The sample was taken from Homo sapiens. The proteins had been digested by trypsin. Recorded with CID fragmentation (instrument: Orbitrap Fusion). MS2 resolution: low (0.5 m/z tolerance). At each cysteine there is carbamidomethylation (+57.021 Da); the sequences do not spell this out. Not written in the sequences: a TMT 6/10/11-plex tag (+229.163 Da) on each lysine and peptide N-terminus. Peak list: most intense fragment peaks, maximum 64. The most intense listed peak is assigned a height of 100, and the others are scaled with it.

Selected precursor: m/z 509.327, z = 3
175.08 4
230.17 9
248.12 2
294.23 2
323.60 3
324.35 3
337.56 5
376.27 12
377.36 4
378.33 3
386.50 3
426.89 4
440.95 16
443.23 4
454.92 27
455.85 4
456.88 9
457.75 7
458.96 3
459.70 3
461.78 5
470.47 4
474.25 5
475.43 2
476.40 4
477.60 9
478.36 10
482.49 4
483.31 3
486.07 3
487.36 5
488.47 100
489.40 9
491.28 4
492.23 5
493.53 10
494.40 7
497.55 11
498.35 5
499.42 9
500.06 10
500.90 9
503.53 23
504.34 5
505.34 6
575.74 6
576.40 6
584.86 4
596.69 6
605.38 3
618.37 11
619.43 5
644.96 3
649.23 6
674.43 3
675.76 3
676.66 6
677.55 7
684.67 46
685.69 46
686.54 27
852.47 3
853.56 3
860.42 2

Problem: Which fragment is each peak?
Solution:
376.27 → y1
426.89 → y5 2+
454.92 → b4 2+
470.47 → y6 2+
503.53 → prec-H2O 3+
505.34 → y2
618.37 → y3
619.43 → y3 isotope
674.43 → b2
852.47 → y5

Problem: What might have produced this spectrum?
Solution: {"KSPHLEK": "99%"}

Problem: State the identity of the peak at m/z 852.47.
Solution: The peak at m/z 852.47 is the ion y5, which here means the last 5 residues (PHLEK), charge 1+.

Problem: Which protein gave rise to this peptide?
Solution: RNA cytosine C(5)-methyltransferase NSUN2 (NSUN2, Q08J23), residues 138 to 144.